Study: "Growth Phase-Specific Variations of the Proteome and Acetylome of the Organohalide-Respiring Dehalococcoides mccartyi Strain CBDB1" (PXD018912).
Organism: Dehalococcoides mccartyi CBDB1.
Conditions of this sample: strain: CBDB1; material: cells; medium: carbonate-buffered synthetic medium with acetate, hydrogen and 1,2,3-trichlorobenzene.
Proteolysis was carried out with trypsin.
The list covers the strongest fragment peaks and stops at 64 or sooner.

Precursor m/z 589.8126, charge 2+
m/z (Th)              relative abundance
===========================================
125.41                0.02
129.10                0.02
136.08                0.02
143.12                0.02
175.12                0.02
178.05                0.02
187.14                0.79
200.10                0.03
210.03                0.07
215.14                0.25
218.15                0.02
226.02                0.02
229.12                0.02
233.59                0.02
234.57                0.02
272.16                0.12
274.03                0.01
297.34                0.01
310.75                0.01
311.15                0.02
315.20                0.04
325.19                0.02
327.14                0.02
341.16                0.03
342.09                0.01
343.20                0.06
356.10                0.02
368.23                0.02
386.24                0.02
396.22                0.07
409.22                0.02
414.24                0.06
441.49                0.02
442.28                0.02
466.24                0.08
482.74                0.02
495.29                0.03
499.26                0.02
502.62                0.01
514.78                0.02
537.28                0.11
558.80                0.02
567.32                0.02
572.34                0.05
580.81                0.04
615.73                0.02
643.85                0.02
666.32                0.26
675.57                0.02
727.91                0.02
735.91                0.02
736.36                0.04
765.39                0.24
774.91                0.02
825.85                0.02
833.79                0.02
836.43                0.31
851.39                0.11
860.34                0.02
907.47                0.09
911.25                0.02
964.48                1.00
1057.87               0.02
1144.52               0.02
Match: TLGAAVEAGFSR (prob. 99%)
Chemical formula: C51H83N15O17
Monoisotopic mass: 1177.6091 Da
Intensity explained: 79%
Source protein: Protein translocase subunit SecD (secD, A0A916KLT2)
Residues: 356-367
Species: Dehalococcoides mccartyi
Observed mass: 1177.611 Da
Residues whose order the peaks leave open: T1-L2, F10-S11
Explained peaks:
* 175.12 = y1
* 187.14 = a2
* 200.10 = int. GAA
* 215.14 = b2
* 229.12 = int. VE
* 272.16 = b3
* 315.20 = a4
* 325.19 = b4-H2O
* 343.20 = b4
* 386.24 = a5
* 396.22 = b5-H2O
* 409.22 = y3
* 414.24 = b5
* 466.24 = y4
* 482.74 = y10^2+
* 495.29 = b6-H2O
* 537.28 = y5
* 666.32 = y6
* 765.39 = y7
* 836.43 = y8
* 907.47 = y9
* 964.48 = y10